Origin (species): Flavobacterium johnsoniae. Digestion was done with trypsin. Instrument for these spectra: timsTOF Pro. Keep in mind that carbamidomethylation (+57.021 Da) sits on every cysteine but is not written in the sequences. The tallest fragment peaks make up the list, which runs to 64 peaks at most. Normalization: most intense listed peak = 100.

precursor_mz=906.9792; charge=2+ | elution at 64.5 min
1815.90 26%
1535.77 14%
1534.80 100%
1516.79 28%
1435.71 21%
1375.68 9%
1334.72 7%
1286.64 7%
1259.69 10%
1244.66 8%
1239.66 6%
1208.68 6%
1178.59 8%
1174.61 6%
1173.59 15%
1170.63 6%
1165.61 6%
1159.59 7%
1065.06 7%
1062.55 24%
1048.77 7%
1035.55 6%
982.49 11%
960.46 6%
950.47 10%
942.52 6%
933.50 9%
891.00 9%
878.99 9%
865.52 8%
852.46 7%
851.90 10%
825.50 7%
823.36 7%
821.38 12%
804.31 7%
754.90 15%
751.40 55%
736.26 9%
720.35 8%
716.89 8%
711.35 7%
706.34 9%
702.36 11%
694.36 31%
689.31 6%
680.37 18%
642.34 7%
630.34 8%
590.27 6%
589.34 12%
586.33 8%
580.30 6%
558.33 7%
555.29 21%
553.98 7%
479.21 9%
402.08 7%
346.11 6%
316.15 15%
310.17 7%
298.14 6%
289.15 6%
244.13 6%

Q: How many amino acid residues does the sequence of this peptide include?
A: 15 residues long.

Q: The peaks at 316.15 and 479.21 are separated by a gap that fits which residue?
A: Observed 163.06, residue mass 163.06, matched to tyrosine (Y).

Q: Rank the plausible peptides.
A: DVTYNLDKLPVEFIF
Match probability: 99%

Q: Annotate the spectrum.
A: int. DK at 244.13; b3-H2O at 298.14; b3 at 316.15; b4 at 479.21; y4 at 555.29; b10²⁺ at 580.30; b6-NH3 at 689.31; b12²⁺ at 694.36; b6 at 706.34; y6 at 751.40; b7 at 821.38; b9 at 1062.55; b10 at 1159.59; y11 at 1334.72; b13-H2O at 1516.79; b13 at 1534.80

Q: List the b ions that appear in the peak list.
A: b3, b4, b6, b7, b9, b10, b12 and b13.

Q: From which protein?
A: Hypothetical lipoprotein (Fjoh_3496, A5FE54), residues 196 to 210.

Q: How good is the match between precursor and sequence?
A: Referenced to the computed m/z of 906.9746, the error is +5.1 ppm.